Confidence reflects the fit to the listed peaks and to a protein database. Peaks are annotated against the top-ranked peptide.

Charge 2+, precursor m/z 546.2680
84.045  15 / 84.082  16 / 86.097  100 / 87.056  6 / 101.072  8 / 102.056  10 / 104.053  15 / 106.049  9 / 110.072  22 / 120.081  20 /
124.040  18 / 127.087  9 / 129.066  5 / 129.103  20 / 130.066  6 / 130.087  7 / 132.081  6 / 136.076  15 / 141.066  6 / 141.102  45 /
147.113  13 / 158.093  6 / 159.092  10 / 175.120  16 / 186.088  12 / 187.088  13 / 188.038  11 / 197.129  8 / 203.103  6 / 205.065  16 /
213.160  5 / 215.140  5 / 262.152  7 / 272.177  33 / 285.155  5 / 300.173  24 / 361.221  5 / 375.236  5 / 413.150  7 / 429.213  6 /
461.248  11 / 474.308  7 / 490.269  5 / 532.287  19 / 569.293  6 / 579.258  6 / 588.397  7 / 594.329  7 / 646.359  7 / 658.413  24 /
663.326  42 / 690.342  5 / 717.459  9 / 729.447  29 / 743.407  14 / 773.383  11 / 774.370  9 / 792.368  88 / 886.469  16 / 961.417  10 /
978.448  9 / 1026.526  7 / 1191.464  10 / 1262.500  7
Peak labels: 175.120 y1 +R, 461.248 y4 +ANT, 532.287 y5 +A, 663.326 y6 +M, 792.368 y7 +E, 978.448 y8 +W, 300.173 b2 +LW, 429.213 b3 +E, 158.093 y1-NH3, 961.417 y8-NH3, 272.177 a2, 186.088 internal AN, 84.045 imm E-H2O, 86.097 imm L/I, 87.056 imm N, 102.056 imm E, 104.053 imm M, 159.092 imm W
Rank 1: LWEMAANTR
Confidence: very strong, 99%
Other contenders: n/a
Formula: C47H74N14O14S
Calculated mass: 1090.5230 Da
Share of listed intensity explained: 46%
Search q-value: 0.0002
Residues the ladder does not order: A6-T8

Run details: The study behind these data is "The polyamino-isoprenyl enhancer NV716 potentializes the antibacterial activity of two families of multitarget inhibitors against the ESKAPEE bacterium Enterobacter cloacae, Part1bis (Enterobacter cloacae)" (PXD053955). Organism of origin: Enterobacter cloacae. Recorded for this sample: strain: ATCC 23355; material: cell lysate; extract: streptavidin enrichment of click-labelled proteins. Peptides were generated by digestion with trypsin. Spectrometer: Q Exactive Plus. Fragments with a clear isotope pattern were recalculated as singly charged ions.